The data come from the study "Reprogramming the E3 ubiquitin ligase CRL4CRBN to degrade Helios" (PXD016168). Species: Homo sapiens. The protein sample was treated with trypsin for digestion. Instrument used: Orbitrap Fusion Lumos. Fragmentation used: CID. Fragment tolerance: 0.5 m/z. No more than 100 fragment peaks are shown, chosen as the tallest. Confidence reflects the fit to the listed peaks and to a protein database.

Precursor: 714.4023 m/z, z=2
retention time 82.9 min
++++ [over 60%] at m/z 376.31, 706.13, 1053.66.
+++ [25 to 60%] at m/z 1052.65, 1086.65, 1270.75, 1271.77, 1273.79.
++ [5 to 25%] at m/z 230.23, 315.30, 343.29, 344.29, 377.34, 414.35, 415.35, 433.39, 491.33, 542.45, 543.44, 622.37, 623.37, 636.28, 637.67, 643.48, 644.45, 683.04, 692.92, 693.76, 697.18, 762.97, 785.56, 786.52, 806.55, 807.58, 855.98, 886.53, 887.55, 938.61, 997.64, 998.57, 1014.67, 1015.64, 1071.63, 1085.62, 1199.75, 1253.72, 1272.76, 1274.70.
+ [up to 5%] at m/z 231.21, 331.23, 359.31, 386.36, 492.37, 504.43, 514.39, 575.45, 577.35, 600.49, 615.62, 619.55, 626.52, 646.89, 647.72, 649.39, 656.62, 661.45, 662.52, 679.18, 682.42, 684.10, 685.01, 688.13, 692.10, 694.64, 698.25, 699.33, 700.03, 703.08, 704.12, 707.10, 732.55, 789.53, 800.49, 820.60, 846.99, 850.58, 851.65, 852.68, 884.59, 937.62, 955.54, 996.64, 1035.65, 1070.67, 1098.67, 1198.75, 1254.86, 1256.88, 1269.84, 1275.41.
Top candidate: [+229.1629]-LAQTYMDK[+229.1629] [near certain]
Mods: a TMT 6/10/11-plex tag on the N-terminus and a TMT 6/10/11-plex tag on K8
Molecular formula: C58[13C]8H108N12[15N]2O18S
Monoisotopic mass: 1426.7896 Da
Error: +0.3 ppm
Bond coverage: 7 of 7
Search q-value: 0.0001
Protein: Amyloid protein-binding protein 2 (APPBP2, Q92624)
Position in protein: 188-195
Organism: Homo sapiens
Neutral mass: 1426.790 Da
Order not shown by the fragments: none
Assigned peaks: 376.31 = y1+ | 491.33 = y2+ | 622.37 = y3+ | 785.56 = y4+ | 886.53 = y5+ | 1014.67 = y6+ | 1085.62 = y7+ | 343.29 = b1+ | 414.35 = b2+ | 542.45 = b3+ | 643.48 = b4+ | 806.55 = b5+ | 937.62 = b6+ | 1052.65 = b7+ | 359.31 = y1-NH3+ | 996.64 = y6-H2O+ | 997.64 = y6-NH3+ | 626.52 = b4-NH3+ | 789.53 = b5-NH3+ | 1035.65 = b7-NH3+ | 315.30 = a1+ | 386.36 = a2+ | 514.39 = a3+ | 377.34 = y1+ 13C